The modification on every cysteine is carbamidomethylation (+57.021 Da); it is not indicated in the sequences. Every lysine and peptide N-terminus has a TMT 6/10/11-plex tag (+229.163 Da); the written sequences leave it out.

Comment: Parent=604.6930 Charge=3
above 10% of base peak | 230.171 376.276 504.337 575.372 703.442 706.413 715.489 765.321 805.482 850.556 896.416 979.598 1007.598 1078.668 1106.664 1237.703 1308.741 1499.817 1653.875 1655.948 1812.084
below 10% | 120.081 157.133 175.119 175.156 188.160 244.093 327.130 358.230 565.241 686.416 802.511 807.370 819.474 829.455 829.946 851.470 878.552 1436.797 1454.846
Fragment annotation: 1007.598 = b4; 230.171 = whole tag; 1106.664 = b5; 979.598 = a4; 376.276 = y1; 1237.703 = b6; 575.372 = y3; 706.413 = y4; 1078.668 = a5; 504.337 = y2; 715.489 = b2; 1308.741 = b7; 850.556 = a3; 805.482 = y5; 1454.846 = y8; 358.230 = b1; 878.552 = b3; 1436.797 = b8
Interpretation: QKYEVMAQK
Confidence in the match: near certain
Other contenders: none close
Calculated mass: 1811.0584 Da; Error: -0.7 ppm; Share of listed intensity explained: 50%; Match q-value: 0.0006; Organism: Homo sapiens; Measured neutral mass: 1811.057 Da; Residues whose order the peaks leave open: none

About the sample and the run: In terms of species, the sample is from Homo sapiens. Recorded for this sample: material: esophageal biopsy; multiplexed: Barrett's esophagus, paired adjacent normal and non-Barrett's control biopsies. The peptides come from proteins digested with trypsin. Tandem mass spectra were obtained on Q Exactive HF-X. The peak lists were processed by MaxQuant, which moves fragments of known charge to their 1+ m/z.